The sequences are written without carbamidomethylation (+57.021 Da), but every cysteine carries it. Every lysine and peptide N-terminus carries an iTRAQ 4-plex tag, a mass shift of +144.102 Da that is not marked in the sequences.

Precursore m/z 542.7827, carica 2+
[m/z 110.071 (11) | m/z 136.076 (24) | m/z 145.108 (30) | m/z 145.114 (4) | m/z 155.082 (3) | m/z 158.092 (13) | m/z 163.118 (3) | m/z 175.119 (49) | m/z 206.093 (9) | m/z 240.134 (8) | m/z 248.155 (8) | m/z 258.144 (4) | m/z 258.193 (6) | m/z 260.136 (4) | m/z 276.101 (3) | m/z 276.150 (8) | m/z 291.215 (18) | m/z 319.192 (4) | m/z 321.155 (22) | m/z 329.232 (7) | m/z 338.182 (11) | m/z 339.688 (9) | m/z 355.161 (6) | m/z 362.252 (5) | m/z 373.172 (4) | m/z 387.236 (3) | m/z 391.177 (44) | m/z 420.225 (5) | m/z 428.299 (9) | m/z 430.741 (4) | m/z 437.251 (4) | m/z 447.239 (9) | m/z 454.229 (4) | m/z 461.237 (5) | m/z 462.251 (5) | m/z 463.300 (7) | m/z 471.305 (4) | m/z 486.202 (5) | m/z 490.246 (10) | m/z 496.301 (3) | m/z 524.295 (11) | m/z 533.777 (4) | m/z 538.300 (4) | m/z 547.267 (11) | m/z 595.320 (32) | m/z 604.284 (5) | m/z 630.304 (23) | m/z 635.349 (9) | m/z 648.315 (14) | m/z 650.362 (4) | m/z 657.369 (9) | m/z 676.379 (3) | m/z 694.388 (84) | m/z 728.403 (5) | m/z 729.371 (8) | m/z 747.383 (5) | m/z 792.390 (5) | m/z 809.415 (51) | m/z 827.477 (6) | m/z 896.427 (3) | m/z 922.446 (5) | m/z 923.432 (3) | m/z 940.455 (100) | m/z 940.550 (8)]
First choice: MDVGTVYR
Confidence: 0.99
Not ruled out: none close
Chemical formula: C44[13C]3H77N12[15N]O14S; Monoisotopic mass: 1083.5505 Da; Bond coverage: 7 of 7; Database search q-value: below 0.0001; Species: Mus musculus
Marked peaks:
175.12  y1
338.18  y2
437.25  y3
538.30  y4
595.32  y5
694.39  y6
809.42  y7
276.15  b1
391.18  b2
490.25  b3
547.27  b4
648.32  b5
747.38  b6
158.09  y1-NH3
321.16  y2-NH3
420.23  y3-NH3
676.38  y6-H2O
792.39  y7-NH3
630.30  b5-H2O
729.37  b6-H2O
248.16  a1
462.25  a3
533.78  p-H2O^2
240.13  internal-VGT-H2O
258.14  internal-VGT
373.17  internal-DVGT
136.08  Imm-Y
145.11  whole tag

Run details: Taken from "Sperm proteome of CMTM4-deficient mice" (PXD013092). Biological source: Mus musculus. Sample conditions: material: sperm; itraq mix: Cmtm4 knockout and wild type. Digestion enzyme: trypsin. The experiment used Q Exactive as its mass spectrometer.